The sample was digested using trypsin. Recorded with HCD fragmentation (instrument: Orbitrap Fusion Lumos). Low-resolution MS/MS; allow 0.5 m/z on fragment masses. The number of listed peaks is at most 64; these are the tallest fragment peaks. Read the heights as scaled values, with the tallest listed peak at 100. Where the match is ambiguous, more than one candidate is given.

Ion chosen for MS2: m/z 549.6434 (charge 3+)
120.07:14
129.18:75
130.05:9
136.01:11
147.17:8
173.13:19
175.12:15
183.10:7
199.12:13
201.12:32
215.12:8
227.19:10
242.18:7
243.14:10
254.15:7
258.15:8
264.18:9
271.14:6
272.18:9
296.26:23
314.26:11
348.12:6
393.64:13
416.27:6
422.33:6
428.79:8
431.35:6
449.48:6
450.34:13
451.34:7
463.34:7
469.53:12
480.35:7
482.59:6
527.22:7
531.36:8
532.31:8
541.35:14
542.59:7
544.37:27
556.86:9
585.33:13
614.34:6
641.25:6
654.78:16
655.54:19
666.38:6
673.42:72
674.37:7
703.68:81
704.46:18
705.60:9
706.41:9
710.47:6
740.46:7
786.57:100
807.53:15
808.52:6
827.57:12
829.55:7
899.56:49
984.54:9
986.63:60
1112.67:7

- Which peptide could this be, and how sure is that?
  IKPPVKEDFIEGFK (high)

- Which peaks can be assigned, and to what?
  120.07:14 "F immonium"
129.18:75 "y1-H2O"
130.05:9 "unknown"
136.01:11 "unknown"
147.17:8 "y1"
173.13:19 "unknown"
175.12:15 "unknown"
183.10:7 "unknown"
199.12:13 "unknown"
201.12:32 "unknown"
215.12:8 "unknown"
227.19:10 "unknown"
242.18:7 "b2"
243.14:10 "unknown"
254.15:7 "unknown"
258.15:8 "unknown"
264.18:9 "unknown"
271.14:6 "unknown"
272.18:9 "unknown"
296.26:23 "unknown"
314.26:11 "unknown"
348.12:6 "unknown"
393.64:13 "unknown"
416.27:6 "unknown"
422.33:6 "unknown"
428.79:8 "unknown"
431.35:6 "unknown"
449.48:6 "unknown"
450.34:13 "unknown"
451.34:7 "unknown"
463.34:7 "unknown"
469.53:12 "y12+++"
480.35:7 "y4"
482.59:6 "unknown"
527.22:7 "unknown"
531.36:8 "unknown"
532.31:8 "unknown"
541.35:14 "unknown"
542.59:7 "unknown"
544.37:27 "unknown"
556.86:9 "y9++"
585.33:13 "unknown"
614.34:6 "unknown"
641.25:6 "unknown"
654.78:16 "y11++"
655.54:19 "unknown"
666.38:6 "unknown"
673.42:72 "unknown"
674.37:7 "unknown"
703.68:81 "y12++"
704.46:18 "unknown"
705.60:9 "unknown"
706.41:9 "unknown"
710.47:6 "unknown"
740.46:7 "y6"
786.57:100 "unknown"
807.53:15 "unknown"
808.52:6 "unknown"
827.57:12 "unknown"
829.55:7 "unknown"
899.56:49 "unknown"
984.54:9 "y8"
986.63:60 "unknown"
1112.67:7 "y9"

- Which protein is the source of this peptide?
  EF-hand domain-containing protein (A0A913X7K1), residues 76 to 89.